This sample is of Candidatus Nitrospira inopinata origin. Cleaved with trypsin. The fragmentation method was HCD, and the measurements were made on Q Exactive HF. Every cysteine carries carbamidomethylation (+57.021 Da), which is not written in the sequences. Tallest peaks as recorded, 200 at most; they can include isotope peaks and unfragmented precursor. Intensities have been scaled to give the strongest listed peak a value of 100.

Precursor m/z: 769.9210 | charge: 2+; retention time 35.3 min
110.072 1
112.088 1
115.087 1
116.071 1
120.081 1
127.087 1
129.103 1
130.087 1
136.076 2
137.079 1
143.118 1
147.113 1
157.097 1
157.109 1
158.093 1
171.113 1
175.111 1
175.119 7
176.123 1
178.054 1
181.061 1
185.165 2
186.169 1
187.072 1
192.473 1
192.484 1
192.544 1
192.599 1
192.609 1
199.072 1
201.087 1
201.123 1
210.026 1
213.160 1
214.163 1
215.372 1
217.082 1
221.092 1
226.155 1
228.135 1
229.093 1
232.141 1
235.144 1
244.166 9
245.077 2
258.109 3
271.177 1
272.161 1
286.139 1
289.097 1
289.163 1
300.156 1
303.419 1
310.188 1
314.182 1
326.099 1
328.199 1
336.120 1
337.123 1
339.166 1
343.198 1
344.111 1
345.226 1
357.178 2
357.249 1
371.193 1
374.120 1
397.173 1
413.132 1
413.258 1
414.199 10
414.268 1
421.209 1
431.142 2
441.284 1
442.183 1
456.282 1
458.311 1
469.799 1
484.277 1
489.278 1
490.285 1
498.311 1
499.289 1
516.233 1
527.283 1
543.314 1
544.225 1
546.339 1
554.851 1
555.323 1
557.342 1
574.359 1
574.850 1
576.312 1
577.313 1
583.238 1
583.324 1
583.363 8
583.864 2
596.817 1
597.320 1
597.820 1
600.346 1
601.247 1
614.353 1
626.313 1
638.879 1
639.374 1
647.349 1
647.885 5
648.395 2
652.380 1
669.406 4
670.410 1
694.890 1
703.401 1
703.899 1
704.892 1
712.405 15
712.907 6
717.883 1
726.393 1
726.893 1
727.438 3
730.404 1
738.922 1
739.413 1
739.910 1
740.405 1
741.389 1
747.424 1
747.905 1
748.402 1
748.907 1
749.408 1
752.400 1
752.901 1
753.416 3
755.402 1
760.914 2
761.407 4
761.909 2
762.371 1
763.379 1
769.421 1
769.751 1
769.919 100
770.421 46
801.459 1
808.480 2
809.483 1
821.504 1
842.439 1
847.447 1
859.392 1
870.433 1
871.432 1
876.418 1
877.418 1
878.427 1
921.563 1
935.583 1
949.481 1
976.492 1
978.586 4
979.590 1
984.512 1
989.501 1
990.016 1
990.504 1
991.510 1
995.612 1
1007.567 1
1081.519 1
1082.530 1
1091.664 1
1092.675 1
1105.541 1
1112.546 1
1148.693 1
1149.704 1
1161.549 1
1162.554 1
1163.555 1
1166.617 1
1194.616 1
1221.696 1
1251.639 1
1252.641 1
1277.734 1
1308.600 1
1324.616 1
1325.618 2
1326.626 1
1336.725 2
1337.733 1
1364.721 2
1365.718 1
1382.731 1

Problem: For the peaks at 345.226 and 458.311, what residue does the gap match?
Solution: That is a gap of 113.085, so it matches leucine or isoleucine (L/I) (residue mass 113.084).

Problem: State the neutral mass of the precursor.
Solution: 1537.827 Da, calculated as (m/z − 1.00728) × 2.

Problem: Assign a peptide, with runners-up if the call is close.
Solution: DEEGLGIRPNIGIR [99%]

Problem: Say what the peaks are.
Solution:
y1	175.119
y3	345.226
y4	458.311
y6	669.406
y7++	413.258
y8++	469.799
y9	995.612
y9++	498.311
y10++	554.851
y11++	583.363
y12++	647.885
y13++	712.405
b2	245.077
b3	374.120
b4	431.142
b5	544.225
b6	601.247
b8	870.433
b11	1194.616
b12	1251.639
b13	1364.721
y1-H2O	157.109
y1-NH3	158.093
y2-NH3	271.177
y3-NH3	328.199
y4-NH3	441.284
y5-NH3	555.323
y6-NH3	652.380
y7-NH3	808.480
y8-NH3	921.563
y9-NH3	978.586
y10-NH3	1091.664
y10-NH3++	546.339
y11-NH3	1148.693
y11-NH3++	574.850
y12-NH3	1277.734
y12-H2O++	638.879
y13-H2O++	703.401
b4-H2O	413.132
b6-H2O	583.238
b9-H2O	949.481
a2	217.082
a5	516.233
a8	842.439
a11	1166.617
a13	1336.725
p-H2O++	760.914
p-NH3++	761.407
p++	769.919
internal GL-CO	143.118
internal GL	171.113
internal EG	187.072
internal NI	228.135
internal EGL	300.156
internal EGLG	357.178
immonium R-NH3	112.088
y1 isotope	176.123
y11++ isotope	583.864
y6 isotope	670.410
y13-H2O++ isotope	703.899
y13++ isotope	712.907
p-NH3++ isotope	761.909
p++ isotope	770.421
y7-NH3 isotope	809.483
b8 isotope	871.432
y9-NH3 isotope	979.590
y10-NH3 isotope	1092.675
y11-NH3 isotope	1149.704
b12 isotope	1252.641
a13 isotope	1337.733
b13 isotope	1365.718

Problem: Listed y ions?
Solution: y1, y3, y4, y6, y7, y8, y9, y10, y11, y12 and y13.

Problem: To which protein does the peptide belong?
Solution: Putative Iron(III) dicitrate transport protein FecA (NITINOP_1884, A0A0S4KUJ1), residues 123 to 136.